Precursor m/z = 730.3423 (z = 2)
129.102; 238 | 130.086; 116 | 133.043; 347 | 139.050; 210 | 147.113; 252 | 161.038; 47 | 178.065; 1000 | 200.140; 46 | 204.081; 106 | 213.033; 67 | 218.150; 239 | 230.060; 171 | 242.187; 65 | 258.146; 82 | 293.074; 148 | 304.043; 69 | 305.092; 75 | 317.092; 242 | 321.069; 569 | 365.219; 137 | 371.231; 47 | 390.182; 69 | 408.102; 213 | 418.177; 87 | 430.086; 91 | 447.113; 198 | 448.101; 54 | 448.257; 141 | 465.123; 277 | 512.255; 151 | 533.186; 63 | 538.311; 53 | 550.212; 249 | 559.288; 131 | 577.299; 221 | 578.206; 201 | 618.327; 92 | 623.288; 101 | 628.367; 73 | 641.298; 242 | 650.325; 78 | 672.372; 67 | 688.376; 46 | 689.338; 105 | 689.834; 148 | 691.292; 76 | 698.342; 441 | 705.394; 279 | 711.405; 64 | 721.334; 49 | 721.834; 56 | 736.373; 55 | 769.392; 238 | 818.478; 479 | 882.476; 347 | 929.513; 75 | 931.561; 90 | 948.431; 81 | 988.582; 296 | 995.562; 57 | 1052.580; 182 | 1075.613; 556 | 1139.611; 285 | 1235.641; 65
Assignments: 129.102 -> y1-H2O; 130.086 -> y1-NH3; 133.043 -> a1; 147.113 -> y1; 200.140 -> y2-H2O; 218.150 -> y2; 242.187 -> internal LK; 258.146 -> internal KE; 293.074 -> a2; 305.092 -> internal C[Carbamidomethyl]SG; 321.069 -> b2; 365.219 -> y3; 371.231 -> internal LKE; 408.102 -> b3; 418.177 -> internal C[Carbamidomethyl]SGI; 447.113 -> b4-H2O; 448.257 -> y4-CH4SO; 465.123 -> b4; 512.255 -> y4; 550.212 -> a5; 577.299 -> y5-CH4SO; 578.206 -> b5; 618.327 -> y11-CH4SO^2; 623.288 -> y5-H2O; 641.298 -> y5; 650.325 -> y11^2; 691.292 -> b6; 698.342 -> p-CH4SO^2; 705.394 -> y6-CH4SO; 721.334 -> p-H2O^2; 721.834 -> p-NH3^2; 769.392 -> y6; 818.478 -> y7-CH4SO; 882.476 -> y7; 931.561 -> y8-CH4SO; 948.431 -> b8; 988.582 -> y9-CH4SO; 995.562 -> y8; 1052.580 -> y9; 1075.613 -> y10-CH4SO; 1139.611 -> y10; 1235.641 -> y11-CH4SO
Putative peptide: C[Carbamidomethyl]C[Carbamidomethyl]SGILKEM[Oxidation]FAK
Estimated confidence: 99%
Molecular formula: C61H102N16O19S3; Intensity explained: 73%; Bonds covered: 11 of 11; Protein: Bromodomain-containing protein 4 (BRD4, O60885); Location: 356-367; Species: Homo sapiens; Neutral mass: 1458.670 Da; Residues whose order the peaks leave open: none

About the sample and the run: Species sampled: Homo sapiens. Myc-BRD4 immunoprecipitated from transfected HEK293T, SDS-PAGE band excised, in-gel trypsin digestion; nanoLC C18 (50 cm) 180 min gradient on Orbitrap Fusion Lumos, DDA with alternating HCD/ETD. Experimental condition: strain: HEK293T; material: Myc-BRD4 immunoprecipitate gel band; genotype: overexpression of Myc-BRD4. The peptides come from proteins digested with trypsin. Fragmentation: HCD; instrument: Orbitrap Fusion Lumos.